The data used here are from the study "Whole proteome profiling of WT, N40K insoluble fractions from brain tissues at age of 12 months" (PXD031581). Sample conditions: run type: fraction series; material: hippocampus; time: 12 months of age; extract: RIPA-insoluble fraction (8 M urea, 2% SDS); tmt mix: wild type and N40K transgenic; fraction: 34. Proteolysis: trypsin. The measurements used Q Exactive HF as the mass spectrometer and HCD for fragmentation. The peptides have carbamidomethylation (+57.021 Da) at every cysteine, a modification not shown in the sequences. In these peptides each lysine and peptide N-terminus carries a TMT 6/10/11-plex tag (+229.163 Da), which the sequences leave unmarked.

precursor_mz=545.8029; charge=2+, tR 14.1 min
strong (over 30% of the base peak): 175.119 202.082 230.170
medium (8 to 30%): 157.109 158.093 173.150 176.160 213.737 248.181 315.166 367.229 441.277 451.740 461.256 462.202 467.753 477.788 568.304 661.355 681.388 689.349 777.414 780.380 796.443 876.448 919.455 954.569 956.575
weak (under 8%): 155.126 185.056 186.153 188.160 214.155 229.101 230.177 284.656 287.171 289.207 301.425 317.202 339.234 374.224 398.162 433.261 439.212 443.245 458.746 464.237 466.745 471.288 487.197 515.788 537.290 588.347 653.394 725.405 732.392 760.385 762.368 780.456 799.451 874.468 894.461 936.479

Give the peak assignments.
ion	m/z
y1-H2O	157.11
y1-NH3	158.09
y1	175.12
cleaved tag	230.17
a1	289.21
b1	317.20
b2	374.22
a3	433.26
b3-H2O	443.25
b7++	458.75
b3	461.26
parent-NH3++	537.29
a5	661.36
b5	689.35
a6	732.39
b6	760.39

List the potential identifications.
  SGSPMARR, 98%

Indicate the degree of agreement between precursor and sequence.
The m/z calculates to 545.8031, so the error is -0.3 ppm.

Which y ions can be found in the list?
y1.